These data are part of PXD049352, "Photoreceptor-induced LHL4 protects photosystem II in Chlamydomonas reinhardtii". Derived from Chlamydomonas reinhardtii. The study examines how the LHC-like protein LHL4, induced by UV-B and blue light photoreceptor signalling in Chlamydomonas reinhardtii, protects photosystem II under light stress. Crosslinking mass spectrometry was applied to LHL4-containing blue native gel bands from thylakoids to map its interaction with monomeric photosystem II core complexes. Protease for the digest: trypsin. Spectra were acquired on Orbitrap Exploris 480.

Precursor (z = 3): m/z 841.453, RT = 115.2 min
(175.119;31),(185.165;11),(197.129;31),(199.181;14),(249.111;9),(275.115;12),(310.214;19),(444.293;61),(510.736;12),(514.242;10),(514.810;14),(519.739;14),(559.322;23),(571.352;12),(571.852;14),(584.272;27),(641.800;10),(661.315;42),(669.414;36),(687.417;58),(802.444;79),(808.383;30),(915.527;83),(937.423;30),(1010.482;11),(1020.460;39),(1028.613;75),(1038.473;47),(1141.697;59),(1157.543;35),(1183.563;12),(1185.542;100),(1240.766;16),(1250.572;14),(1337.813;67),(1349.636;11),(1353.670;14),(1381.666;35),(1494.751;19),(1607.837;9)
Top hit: [Formyl]-RMPTFFETFPVLLLDKDGIVR
P(correct): 70%
Alternative assignments: RMPT[Formyl]FFETFPVLLLDKDGIVR 5%
Fragment matches for the leading candidate: 175.119 is y1, 444.293 is y4, 559.322 is y5, 687.417 is y6, 802.444 is y7, 915.527 is y8, 1028.613 is y9, 514.810 is y9 2+, 1141.697 is y10, 571.352 is y10 2+, 1240.766 is y11, 1337.813 is y12, 669.414 is y12 2+, 514.242 is b4, 661.315 is b5, 808.383 is b6, 937.423 is b7, 1038.473 is b8, 519.739 is b8 2+, 1185.542 is b9, 641.800 is b10 2+, 1381.666 is b11, 1494.751 is b12, 1607.837 is b13, 249.111 is b4-NH3 2+, 1020.460 is b8-H2O, 510.736 is b8-H2O 2+, 584.272 is b9-H2O 2+, 1010.482 is a8, 1157.543 is a9, 1353.670 is a11, 197.129 is int PV, 310.214 is int PVL, 571.852 is y10 2+ isotope